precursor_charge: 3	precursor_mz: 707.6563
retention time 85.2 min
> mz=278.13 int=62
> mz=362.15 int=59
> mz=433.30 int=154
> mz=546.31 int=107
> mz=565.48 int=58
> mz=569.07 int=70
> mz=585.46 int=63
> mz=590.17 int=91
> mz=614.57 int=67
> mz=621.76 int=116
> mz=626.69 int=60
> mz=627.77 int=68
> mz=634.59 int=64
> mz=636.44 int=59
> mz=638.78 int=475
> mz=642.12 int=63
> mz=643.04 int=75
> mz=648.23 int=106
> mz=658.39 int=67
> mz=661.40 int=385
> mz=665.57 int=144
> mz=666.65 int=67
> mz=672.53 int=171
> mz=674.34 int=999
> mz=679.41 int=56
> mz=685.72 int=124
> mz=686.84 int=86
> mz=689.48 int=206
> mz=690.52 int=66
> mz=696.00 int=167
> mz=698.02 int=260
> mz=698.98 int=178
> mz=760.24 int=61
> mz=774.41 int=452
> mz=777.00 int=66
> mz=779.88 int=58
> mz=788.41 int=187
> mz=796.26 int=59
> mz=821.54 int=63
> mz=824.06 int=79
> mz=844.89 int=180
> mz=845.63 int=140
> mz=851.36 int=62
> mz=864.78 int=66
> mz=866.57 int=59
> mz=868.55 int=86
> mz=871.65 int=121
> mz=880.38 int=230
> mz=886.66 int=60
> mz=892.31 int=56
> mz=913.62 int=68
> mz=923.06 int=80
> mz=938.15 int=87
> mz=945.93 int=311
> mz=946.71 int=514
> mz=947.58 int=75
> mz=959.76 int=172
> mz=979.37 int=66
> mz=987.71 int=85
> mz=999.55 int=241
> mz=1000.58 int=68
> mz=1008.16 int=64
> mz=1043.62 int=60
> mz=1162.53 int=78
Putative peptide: [Carbamidomethyl]-SEVHNEDMYNAIDLATNK - outside chance, 35%; else SEVH[Carbamidomethyl]NEDMYNAIDLATNK - outside chance, 20%; else SEVHNED[Carbamidomethyl]MYNAIDLATNK - outside chance, 15%; else SE[Carbamidomethyl]VHNEDMYNAIDLATNK - outside chance, 5%; else something unlisted - outside chance, 25%
Neutral mass: 2119.947 Da
Labelled peaks, taking the likeliest candidate:
| m/z | ion |
|---|---|
| 362.15 | y3 |
| 433.30 | y4 |
| 546.31 | y5 |
| 638.78 | b10 2+ |
| 661.40 | y6 |
| 665.57 | b11-H2O 2+ |
| 674.34 | b11 2+ |
| 774.41 | y7 |
| 788.41 | b13 2+ |
| 844.89 | b14 2+ |
| 845.63 | y8 |
| 851.36 | b7-NH3 |
| 868.55 | b7 |
| 871.65 | b15-H2O 2+ |
| 880.38 | b15 2+ |
| 959.76 | y9 |
| 999.55 | b8 |
| 1000.58 | b8 13C |
| 1162.53 | b9 |

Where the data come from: The sample is from Bacillus subtilis subsp. subtilis str. 168. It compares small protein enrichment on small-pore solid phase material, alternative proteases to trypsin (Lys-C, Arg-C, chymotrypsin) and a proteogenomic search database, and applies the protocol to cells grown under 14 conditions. Recorded for this sample: strain: 168 trp+; material: cells; extract: trypsin digest; method: LTQ Orbitrap Elite, CID. Enzymatic digestion was performed using trypsin. The fragmentation method was CID. Low-resolution MS/MS; allow 0.5 m/z on fragment masses.